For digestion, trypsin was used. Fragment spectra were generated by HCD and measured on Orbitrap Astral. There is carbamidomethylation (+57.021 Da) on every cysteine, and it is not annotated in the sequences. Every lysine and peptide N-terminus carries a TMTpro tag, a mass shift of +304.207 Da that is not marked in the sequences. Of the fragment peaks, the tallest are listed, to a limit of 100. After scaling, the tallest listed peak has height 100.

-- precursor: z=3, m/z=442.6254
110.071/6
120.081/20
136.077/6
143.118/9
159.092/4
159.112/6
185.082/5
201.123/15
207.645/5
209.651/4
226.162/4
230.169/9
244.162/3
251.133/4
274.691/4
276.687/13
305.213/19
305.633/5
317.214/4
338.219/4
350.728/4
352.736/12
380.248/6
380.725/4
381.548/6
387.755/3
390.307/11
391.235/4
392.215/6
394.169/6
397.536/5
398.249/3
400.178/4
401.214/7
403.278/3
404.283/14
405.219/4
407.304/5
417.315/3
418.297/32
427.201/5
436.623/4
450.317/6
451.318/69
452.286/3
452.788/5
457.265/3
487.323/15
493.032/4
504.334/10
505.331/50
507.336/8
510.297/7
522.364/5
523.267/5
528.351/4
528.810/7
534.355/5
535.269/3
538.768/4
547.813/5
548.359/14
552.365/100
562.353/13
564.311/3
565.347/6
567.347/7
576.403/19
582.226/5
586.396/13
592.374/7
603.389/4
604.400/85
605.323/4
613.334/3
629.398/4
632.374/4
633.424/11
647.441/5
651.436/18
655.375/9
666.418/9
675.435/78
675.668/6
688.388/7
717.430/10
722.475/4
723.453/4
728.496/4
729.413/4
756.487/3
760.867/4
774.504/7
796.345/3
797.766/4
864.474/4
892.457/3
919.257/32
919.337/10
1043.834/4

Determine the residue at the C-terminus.
Lysine, symbol K.

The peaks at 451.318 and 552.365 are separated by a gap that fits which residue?
Observed 101.047, residue mass 101.048, matched to threonine (T).

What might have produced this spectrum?
  ISVAVTK (confidence 0.99)

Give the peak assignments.
201.12 internal-VT, 226.16 y(1)^2, 276.69 y(2)^2, 305.21 tag ion, 317.21 y(3)-H2O^2, 352.74 y(4)-H2O^2, 390.31 a(1), 418.30 b(1), 436.62 precursor-H2O^3, 451.32 y(1), 487.32 b(2)-H2O, 505.33 b(2), 534.36 y(2)-H2O, 552.37 y(2), 576.40 a(3), 586.40 b(3)-H2O, 604.40 b(3), 633.42 y(3)-H2O, 647.44 a(4), 651.44 y(3), 675.44 b(4), 722.48 y(4), 756.49 b(5)-H2O, 774.50 b(5)

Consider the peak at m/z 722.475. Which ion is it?
The peak at m/z 722.475 belongs to y(4), i.e. the last 4 residues (AVTK), charge 1+.

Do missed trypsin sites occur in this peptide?
The peptide contains none.

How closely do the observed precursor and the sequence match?
With a calculated m/z of 442.6265, the error comes to -2.4 ppm.

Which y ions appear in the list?
y1, y2, y3 and y4.